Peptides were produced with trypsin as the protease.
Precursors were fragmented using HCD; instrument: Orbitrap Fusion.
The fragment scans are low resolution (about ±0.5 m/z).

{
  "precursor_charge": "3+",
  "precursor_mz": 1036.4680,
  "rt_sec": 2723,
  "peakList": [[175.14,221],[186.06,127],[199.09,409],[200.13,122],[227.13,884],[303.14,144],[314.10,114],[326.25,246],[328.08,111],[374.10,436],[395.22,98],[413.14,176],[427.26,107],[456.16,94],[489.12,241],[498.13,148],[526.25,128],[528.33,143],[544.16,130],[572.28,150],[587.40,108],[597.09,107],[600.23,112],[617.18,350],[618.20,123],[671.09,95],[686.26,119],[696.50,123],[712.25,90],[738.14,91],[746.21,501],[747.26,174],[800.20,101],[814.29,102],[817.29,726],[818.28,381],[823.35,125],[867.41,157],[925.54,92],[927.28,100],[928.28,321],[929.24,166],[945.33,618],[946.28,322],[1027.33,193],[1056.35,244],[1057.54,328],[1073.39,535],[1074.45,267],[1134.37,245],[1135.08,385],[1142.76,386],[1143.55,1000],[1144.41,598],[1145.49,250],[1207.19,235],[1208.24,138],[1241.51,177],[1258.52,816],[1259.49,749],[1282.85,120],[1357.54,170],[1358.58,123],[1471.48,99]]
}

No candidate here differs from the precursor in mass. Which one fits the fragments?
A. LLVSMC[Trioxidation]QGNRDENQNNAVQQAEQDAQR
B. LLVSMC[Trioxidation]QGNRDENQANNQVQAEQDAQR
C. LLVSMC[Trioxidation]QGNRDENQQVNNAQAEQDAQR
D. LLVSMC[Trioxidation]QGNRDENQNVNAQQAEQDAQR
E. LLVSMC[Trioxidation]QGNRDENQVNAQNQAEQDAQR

It's D: LLVSMC[Trioxidation]QGNRDENQNVNAQQAEQDAQR.

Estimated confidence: probable
Interpreted peaks: y1 (175.14), a2 (199.09), b2 (227.13), y2 (303.14), b3 (326.25), y3 (374.10), b4-H2O (395.22), b4 (413.14), y4 (489.12), b5-H2O (526.25), b5 (544.16), y5-NH3 (600.23), y5 (617.18), y5 iso1 (618.20), y6 (746.21), y6 iso1 (747.26), y14²⁺ or y7-NH3 (800.20), y7 (817.29), y7 iso1 (818.28), b7 (823.35), b16²⁺ (925.54), y8-H2O (927.28), y24³⁺ or y8-NH3 (928.28), y8 (945.33), y8 iso1 (946.28), y9-NH3 (1056.35), y18²⁺ (1057.54), y9 (1073.39), y9 iso1 (1074.45), y20²⁺ (1142.76), y10 (1144.41), y10 iso1 (1145.49), y21²⁺ (1207.19), y11-NH3 (1241.51), y11 (1258.52), y11 iso1 (1259.49), y22²⁺ (1282.85), y12 (1357.54), y12 iso1 (1358.58), y13 (1471.48)